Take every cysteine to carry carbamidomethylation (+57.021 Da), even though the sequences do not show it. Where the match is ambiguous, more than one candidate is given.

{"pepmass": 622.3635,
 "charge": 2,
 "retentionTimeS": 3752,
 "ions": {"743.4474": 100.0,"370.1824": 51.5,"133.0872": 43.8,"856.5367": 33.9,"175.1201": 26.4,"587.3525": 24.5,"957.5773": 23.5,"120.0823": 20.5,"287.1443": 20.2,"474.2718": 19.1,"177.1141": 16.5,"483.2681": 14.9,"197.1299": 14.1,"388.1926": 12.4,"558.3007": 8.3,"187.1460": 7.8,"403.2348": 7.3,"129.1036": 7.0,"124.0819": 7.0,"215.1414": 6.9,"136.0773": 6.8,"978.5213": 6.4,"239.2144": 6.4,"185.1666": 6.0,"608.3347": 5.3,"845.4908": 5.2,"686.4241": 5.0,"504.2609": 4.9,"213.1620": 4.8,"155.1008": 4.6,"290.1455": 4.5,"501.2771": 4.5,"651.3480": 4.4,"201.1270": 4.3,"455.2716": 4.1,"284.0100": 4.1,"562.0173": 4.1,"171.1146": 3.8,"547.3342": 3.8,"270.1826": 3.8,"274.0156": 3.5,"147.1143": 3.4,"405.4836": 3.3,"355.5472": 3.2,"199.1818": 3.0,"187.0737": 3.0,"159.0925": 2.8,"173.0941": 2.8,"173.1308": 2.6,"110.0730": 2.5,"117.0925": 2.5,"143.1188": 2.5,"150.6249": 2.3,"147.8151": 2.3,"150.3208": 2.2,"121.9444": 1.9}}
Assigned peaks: y7 = 743.4474 | b3-H2O = 370.1824 | y8 = 856.5367 | y1 = 175.1201 | y5 = 587.3525 | y9 = 957.5773 | b2 = 287.1443 | y4 = 474.2718 | b4-H2O = 483.2681 | int. LT-H2O = 197.1299 | b3 = 388.1926 | b5 = 558.3007 | int. LT-CO = 187.1460 | y3 = 403.2348 | int. LT = 215.1414 | int. VI-CO = 185.1666 | y6 = 686.4241 | int. VI = 213.1620 | y2 = 290.1455 | b4 = 501.2771 | int. LG = 171.1146 | int. LGV = 270.1826 | int. LG-CO = 143.1188
Candidate: (+42.01)-MLTLGVIAIDR
Conf.: 99%
Mods: acetylation on the N-terminus
Chemical formula: C55H98N14O16S
Monoisotopic mass: 1242.7006 Da
Precursor mass error: +9.5 ppm
From protein: G-protein coupled receptor 161 (GPR161, Q8N6U8)
Location: 115-125
Neutral mass: 1242.712 Da
Order not fixed by the main ion series: M1-L2

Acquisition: Organism: Homo sapiens. Fragmentation was done with HCD.